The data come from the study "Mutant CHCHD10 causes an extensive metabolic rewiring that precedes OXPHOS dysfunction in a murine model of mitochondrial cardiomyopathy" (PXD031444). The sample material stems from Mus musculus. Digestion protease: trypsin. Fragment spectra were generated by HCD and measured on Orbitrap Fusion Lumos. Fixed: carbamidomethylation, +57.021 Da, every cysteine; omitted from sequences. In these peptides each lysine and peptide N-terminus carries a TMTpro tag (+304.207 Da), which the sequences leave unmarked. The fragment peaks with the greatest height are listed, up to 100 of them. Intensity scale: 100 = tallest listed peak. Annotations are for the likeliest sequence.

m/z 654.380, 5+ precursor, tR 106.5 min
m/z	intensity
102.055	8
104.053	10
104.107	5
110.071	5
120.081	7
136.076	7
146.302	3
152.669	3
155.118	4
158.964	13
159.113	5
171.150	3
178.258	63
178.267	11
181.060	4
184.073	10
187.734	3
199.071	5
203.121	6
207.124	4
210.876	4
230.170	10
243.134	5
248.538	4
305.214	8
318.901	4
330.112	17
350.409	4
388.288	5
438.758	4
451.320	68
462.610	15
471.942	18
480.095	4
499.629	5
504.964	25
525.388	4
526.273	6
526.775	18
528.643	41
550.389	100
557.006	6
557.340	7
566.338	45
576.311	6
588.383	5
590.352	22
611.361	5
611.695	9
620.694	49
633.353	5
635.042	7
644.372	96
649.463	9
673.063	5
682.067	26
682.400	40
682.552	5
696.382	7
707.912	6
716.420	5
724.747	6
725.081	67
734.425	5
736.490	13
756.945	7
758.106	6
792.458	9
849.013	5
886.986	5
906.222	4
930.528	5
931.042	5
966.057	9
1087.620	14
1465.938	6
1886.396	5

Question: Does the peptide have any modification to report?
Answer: No reportable modification.

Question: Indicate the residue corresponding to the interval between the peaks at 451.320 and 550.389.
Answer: The gap amounts to 99.069; the matching residue is valine (V) at residue mass 99.068.

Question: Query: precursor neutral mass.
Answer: The value is 3266.864 Da, the product of (m/z − 1.00728) and 5.

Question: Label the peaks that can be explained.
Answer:
y1 +K: 451.320
y2 +V: 550.389
y3 +V: 649.463
y4 +S: 736.490
b3 +VND: 633.353
b5++ +KN: 590.352
b7+++ +PH: 471.942
b8++ +V: 756.945
b8+++: 504.964
b9++ +A: 792.458
b9+++: 528.643
b10+++ +L: 566.338
b11++ +Y: 930.528
b11+++: 620.694
b12++ +A: 966.057
b12+++: 644.372
b13+++ +L: 682.067
b14+++ +E: 725.081
b15+++ +V: 758.106
int. LE: 243.134
E immonium: 102.055
M immonium: 104.053
H immonium: 110.071
Y immonium: 136.076
tag ion: 305.214
b13+++ isotope: 682.400

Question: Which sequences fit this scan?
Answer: VNDKNPHVALYALEVMESVVK, probability 99%

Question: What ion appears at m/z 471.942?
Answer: The m/z 471.942 peak is b7+++, meaning the first 7 residues (VNDKNPH), charge 3+.

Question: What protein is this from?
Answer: Hepatocyte growth factor-regulated tyrosine kinase substrate (Hgs, Q99LI8), residues 53 to 73.

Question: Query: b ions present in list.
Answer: b3, b5, b7, b8, b9, b10, b11, b12, b13, b14 and b15.

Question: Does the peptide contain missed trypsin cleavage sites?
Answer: 1, on the C-terminal side of K4.